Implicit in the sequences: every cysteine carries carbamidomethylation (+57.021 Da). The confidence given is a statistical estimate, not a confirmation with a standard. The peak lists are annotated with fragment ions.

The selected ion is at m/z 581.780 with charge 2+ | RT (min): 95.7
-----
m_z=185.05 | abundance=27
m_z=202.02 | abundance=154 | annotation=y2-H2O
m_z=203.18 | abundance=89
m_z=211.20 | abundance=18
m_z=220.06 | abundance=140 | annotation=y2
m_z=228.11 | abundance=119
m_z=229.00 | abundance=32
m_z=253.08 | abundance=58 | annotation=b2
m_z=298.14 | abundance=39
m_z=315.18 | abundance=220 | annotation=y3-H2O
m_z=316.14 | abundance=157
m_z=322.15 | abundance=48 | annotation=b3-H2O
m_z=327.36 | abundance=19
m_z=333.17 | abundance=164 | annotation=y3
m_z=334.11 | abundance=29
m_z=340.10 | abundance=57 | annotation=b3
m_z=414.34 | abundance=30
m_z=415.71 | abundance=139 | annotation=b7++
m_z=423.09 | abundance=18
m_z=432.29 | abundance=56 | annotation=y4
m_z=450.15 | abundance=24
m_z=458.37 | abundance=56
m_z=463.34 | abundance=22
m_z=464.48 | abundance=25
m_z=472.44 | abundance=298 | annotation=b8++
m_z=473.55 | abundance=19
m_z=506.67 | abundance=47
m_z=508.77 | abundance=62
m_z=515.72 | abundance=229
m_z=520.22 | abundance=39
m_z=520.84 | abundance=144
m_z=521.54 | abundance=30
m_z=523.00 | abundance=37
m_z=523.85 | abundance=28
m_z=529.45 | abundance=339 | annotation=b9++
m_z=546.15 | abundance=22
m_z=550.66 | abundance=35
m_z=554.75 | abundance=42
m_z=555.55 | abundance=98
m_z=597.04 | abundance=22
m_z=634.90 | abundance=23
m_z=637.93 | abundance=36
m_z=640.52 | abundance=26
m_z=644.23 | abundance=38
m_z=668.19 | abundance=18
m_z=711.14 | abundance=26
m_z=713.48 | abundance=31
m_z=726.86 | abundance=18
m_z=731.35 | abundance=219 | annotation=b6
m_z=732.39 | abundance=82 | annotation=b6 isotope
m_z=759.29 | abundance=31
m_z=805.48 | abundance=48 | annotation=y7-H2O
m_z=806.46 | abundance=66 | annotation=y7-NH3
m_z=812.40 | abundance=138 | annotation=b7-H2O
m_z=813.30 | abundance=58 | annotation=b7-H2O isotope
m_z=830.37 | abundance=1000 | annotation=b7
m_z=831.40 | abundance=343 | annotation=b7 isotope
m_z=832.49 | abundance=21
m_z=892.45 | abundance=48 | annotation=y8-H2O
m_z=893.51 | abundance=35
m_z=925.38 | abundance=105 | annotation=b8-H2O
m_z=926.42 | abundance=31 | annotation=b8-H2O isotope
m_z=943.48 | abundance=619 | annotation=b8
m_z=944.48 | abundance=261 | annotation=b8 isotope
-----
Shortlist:
- DHSPFFVLNS (prob. 0.99)
Mods: none | Chemical formula: C54H75N13O16 | Theoretical neutral mass: 1161.5455 Da | Share of listed intensity explained: 72% | Backbone bonds with an ion: 6 of 9 | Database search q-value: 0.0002 | Protein: Mannose-1-phosphate guanyltransferase (mpg1, O74484)

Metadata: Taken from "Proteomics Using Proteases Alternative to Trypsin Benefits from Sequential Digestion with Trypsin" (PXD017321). Species of origin: Schizosaccharomyces pombe OY26. Recorded for this sample: strain: oy26; material: whole cell lysate; extract: in-gel digest with AspN. The digestion used Asp-N. The instrument in this experiment was LTQ Orbitrap Elite; ions were fragmented by CID. Fragment tolerance: 0.5 m/z.